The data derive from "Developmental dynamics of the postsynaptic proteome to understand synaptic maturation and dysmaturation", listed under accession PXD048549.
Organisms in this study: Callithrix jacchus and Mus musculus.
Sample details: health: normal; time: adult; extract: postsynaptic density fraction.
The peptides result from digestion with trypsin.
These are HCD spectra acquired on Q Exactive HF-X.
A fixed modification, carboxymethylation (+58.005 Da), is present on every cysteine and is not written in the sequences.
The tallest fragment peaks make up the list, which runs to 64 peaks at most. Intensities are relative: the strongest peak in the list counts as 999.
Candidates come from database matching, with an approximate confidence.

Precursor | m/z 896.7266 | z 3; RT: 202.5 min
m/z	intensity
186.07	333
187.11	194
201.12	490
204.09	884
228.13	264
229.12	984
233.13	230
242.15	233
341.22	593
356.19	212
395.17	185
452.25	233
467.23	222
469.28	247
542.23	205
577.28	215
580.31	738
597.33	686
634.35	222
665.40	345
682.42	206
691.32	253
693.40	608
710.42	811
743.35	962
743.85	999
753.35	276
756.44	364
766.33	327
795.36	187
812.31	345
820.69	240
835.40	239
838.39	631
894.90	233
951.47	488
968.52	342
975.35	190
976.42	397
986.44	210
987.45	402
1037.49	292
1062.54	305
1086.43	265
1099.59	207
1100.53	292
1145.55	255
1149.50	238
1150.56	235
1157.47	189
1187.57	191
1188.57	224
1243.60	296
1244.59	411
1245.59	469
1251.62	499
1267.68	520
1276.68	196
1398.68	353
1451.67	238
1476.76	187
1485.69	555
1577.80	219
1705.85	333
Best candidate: VEYPTM[+15.9949]YSTDPENGHLFNCIQR
ID confidence: probable
Share of listed intensity explained: 30% | Bonds covered: 10 of 21 | Protein: Glutathione S-transferase 3, mitochondrial (MGST3, U3F5B8) | Position in protein: 38-59 | Organism: Callithrix jacchus
Marked peaks:
- 743.85: y12²⁺ isotope
- 229.12: b2
- 743.35: y12²⁺
- 838.39: y6
- 1485.69: y12
- 201.12: a2
- 951.47: y7
- 976.42: y16²⁺
- 766.33: y19³⁺
- 1145.55: y9
- 691.32: y5
- 820.69: y20³⁺
- 894.90: y15²⁺
- 577.28: y4